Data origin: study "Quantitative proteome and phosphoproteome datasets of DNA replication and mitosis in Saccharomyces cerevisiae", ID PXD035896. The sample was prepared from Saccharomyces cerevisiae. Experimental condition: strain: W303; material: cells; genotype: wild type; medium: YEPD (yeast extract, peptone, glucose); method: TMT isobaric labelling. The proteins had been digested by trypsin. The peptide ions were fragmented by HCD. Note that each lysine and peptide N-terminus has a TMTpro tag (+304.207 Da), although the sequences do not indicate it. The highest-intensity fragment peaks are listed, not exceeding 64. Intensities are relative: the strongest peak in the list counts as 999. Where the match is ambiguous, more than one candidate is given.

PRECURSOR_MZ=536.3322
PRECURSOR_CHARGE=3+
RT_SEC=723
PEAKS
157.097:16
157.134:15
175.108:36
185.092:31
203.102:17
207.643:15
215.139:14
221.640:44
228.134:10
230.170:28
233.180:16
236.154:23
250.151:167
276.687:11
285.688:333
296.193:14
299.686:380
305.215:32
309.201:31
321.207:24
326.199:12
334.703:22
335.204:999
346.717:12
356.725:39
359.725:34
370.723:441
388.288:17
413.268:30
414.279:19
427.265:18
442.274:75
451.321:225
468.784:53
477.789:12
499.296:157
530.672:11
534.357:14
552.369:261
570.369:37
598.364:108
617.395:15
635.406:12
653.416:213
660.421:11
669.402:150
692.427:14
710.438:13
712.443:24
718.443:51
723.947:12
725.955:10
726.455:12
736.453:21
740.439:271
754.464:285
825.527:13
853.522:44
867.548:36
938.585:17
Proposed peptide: HGVAAITTTK - 99%
Molecular formula: C59[13C]14H125N15[15N]4O20
Precursor mass error: +3.0 ppm
Neutral mass: 1605.975 Da
Order not fixed by the main ion series: none
Fragment annotation: {"b4^2+": 335.20, "b5^2+": 370.72, "b3^2+": 299.69, "y4": 754.46, "b5": 740.44, "y2": 552.37, "y1": 451.32, "y3": 653.42, "b2^2+": 250.15, "b2": 499.30, "b4": 669.40, "b3": 598.36, "b1": 442.27, "b7-H2O^2+": 468.78, "b6": 853.52, "b1^2+": 221.64, "a3": 570.37, "y5": 867.55, "int TT-CO": 175.11, "cleaved tag": 305.22, "int TT-H2O": 185.09, "a5": 712.44, "y4-H2O": 736.45, "a1": 414.28, "b6^2+": 427.27, "y6": 938.59, "int TT": 203.10, "int GV": 157.10, "y2-H2O": 534.36, "int IT": 215.14, "a6": 825.53, "b7^2+": 477.79, "y3-H2O": 635.41, "b4-H2O^2+": 326.20, "y2^2+": 276.69, "int GVA": 228.13}